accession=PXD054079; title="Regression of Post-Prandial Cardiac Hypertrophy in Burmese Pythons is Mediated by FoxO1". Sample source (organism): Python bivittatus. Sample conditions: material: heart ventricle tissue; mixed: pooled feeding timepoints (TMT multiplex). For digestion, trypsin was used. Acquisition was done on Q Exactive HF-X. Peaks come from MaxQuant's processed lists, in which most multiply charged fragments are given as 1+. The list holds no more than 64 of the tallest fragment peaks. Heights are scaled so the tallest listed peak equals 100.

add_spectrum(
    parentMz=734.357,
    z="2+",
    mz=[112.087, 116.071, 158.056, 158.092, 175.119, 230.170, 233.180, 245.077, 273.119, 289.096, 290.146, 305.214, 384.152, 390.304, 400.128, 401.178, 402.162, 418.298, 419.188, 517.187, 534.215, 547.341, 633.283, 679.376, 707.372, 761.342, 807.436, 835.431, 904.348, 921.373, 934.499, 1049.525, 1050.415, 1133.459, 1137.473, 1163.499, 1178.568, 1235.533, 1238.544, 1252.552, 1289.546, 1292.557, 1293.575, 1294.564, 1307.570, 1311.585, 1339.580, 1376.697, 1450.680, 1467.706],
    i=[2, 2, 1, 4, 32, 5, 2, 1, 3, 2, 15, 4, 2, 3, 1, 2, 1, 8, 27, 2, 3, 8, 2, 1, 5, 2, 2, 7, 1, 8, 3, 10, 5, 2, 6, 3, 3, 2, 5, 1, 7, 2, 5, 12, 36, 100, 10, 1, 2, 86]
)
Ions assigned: y1 (175.119), y2 (290.146), y3 (419.188), y4 (534.215), y5 (633.283), y6 (761.342), y7 (921.373), y8 (1050.415), b1 (418.298), b2 (547.341), b3 (707.372), b4 (835.431), b5 (934.499), b6 (1049.525), b7 (1178.568), y1-NH3 (158.092), y2-NH3 (273.119), y3-H2O (401.178), y3-NH3 (402.162), y4-NH3 (517.187), y7-NH3 (904.348), a1 (390.304), a3 (679.376), a4 (807.436), precursor (1467.706), immonium R-NH3 (112.087), intact tag (305.214)
Proposed sequence: [+304.2071]-LEC[+57.0215]QVDEDR (very strong)
PTMs: a TMTpro tag on the N-terminus and carbamidomethylation on C3
Theoretical neutral mass: 1466.6996 Da
Share of listed intensity explained: 54%
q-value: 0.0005